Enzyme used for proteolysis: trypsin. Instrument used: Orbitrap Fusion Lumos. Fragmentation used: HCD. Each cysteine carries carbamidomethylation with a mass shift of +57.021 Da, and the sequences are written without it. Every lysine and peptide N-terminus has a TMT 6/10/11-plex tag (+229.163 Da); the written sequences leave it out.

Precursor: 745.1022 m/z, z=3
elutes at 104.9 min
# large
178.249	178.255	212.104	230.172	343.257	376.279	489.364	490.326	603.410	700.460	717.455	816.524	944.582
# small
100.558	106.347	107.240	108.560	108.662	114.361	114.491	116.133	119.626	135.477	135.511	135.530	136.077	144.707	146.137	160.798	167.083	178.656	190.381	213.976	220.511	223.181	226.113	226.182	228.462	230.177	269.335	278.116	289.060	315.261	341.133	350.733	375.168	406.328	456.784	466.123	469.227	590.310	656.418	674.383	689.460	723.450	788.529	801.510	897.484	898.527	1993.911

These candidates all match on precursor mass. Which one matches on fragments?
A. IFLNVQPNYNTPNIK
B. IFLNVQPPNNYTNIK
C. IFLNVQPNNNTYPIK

Option A, IFLNVQPNYNTPNIK. Matched b and y ion counts: 11 for A, 8 for B and 8 for C.

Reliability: confident
Identified fragments:
136.077: imm Y
212.104: internal PN
230.172: cleaved tag
278.116: internal NY
315.261: a1
343.257: b1
350.733: y4^2+
375.168: internal PNY
376.279: y1
489.364: y2
490.326: b2
603.410: b3
689.460: a4
700.460: y4
717.455: b4
788.529: a5
801.510: y5
816.524: b5
898.527: y6-17
944.582: b6